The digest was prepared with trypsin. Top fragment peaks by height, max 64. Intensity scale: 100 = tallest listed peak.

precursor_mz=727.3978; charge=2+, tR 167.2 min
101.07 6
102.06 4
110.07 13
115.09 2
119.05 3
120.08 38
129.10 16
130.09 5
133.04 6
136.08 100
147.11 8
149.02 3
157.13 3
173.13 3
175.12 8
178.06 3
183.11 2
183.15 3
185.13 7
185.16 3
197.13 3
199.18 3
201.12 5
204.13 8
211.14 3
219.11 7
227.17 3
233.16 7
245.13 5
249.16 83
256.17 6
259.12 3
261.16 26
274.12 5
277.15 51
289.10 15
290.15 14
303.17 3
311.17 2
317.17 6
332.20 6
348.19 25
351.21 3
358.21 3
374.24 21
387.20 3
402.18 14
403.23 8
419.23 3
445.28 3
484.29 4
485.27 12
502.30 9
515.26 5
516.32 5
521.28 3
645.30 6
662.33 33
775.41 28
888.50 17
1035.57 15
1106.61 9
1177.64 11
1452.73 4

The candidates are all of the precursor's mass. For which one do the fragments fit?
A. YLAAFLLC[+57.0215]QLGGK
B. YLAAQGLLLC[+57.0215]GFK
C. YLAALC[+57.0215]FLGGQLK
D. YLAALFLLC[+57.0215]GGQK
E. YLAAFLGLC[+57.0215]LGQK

A

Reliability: 99%
Ion assignments:
- imm(Y), 136.08
- a2, 249.16
- b2, 277.15
- imm(F), 120.08
- y6, 662.33
- y7, 775.41
- y3, 261.16
- b3, 348.19
- y4, 374.24
- y8, 888.50
- y1-H2O, 129.10
- int C[+57.0215]Q, 289.10
- y9, 1035.57
- int LC[+57.0215]Q, 402.18
- int AAF, 290.15
- y5-NH3, 485.27
- y11, 1177.64
- y10, 1106.61
- y5, 502.30
- int LAAF, 403.23
- y1, 147.11
- y2, 204.13
- int AF, 219.11
- int LA, 185.13
- int AFL, 332.20
- int LAA, 256.17
- imm(C(cam)), 133.04
- y6-NH3, 645.30
- y1-NH3, 130.09
- int LC[+57.0215], 274.12
- int LLC[+57.0215]Q, 515.26
- int LL-CO, 199.18
- int AFLL, 445.28
- int LA-CO, 157.13
- b4, 419.23
- int LLC[+57.0215], 387.20
- int LL, 227.17